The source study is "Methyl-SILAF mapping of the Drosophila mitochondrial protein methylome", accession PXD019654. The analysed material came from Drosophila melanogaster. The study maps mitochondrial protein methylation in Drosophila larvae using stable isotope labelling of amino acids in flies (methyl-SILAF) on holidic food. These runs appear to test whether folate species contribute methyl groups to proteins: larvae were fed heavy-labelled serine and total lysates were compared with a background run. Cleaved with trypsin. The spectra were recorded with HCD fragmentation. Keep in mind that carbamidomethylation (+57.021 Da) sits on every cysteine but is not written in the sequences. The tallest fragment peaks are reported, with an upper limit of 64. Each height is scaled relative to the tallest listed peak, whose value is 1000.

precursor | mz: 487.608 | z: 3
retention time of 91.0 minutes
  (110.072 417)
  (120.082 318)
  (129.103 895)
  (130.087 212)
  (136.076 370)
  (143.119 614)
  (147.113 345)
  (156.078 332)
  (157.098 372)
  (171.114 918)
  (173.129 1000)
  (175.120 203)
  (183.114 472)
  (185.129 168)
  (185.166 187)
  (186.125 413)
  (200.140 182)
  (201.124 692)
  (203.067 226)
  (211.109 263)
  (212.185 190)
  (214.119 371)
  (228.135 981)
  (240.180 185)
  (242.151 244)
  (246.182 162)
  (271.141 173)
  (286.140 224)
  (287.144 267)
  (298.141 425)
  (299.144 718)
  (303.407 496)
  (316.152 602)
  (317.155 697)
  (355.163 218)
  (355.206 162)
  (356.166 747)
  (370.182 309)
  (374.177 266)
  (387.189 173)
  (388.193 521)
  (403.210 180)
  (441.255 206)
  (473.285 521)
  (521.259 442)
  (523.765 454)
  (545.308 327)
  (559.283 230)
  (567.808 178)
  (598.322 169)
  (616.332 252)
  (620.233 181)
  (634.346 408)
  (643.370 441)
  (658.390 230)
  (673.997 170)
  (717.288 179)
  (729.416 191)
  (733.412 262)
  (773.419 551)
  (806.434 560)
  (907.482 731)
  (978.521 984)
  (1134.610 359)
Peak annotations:
y1 +K 147.11
y5 643.37
y6 +Y 806.43
y7 +T 907.48
y8 +A 978.52
y10 +GV 1134.61
y10++ 567.81
b2 +IN 228.14
y1-H2O 129.10
y1-NH3 130.09
b2-NH3 211.11
a2 200.14
internal NVG 271.14
imm. Y 136.08
Likeliest peptide: INVGVATYGRPWK 99%
Intensity explained: 27%; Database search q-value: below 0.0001; Source protein: Imaginal disk growth factor 6 (Idgf6, Q23997); Position in protein: 302-314; Organism: Drosophila melanogaster; Precursor neutral mass: 1459.802 Da; Order not fixed by the main ion series: I1-N2, G4-V5, G9-W12
Probable co-eluting peptide: DKTISAIVLTGSEK (3+), giving y5 521.26, b6 616.33, y6 634.35, b7 729.42, y7 733.41